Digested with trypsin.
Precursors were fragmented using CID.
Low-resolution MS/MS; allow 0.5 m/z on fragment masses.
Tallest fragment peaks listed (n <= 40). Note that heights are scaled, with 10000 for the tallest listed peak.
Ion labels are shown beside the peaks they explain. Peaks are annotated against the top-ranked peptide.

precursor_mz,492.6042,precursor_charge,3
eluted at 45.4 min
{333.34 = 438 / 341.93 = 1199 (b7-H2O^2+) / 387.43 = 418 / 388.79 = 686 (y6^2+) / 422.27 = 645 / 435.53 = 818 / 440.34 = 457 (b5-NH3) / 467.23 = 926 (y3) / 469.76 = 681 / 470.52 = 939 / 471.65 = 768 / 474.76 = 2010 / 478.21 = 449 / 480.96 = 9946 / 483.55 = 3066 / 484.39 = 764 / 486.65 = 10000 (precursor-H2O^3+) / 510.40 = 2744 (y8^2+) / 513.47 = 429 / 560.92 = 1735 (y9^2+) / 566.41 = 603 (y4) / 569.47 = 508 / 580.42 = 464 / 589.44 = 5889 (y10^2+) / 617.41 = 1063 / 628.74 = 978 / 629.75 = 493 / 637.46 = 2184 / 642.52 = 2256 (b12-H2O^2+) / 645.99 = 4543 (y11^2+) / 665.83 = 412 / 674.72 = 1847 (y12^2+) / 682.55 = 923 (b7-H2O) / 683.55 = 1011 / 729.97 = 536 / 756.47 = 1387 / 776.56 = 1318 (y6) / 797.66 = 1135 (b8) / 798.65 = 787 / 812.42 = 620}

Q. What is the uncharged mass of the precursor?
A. From (m/z − 1.00728) × 3 we get 1474.791 Da.

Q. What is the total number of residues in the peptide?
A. Its length is 13 residues.

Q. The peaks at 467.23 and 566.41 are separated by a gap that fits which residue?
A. The gap amounts to 99.18; the matching residue is valine (V) at residue mass 99.07.

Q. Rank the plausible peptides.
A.
  QGIGTSRPIVYER, 0.99

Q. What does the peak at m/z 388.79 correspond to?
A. For m/z 388.79, the assignment is y6^2+: the last 6 residues (PIVYER), charge 2+.

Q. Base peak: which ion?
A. m/z: 486.65 | Ion: precursor-H2O^3+ | Description: the whole peptide after loss of water

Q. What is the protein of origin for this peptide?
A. Staphostatin B (sspC, Q99V47), residues 95 to 107.

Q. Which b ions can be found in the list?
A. b8.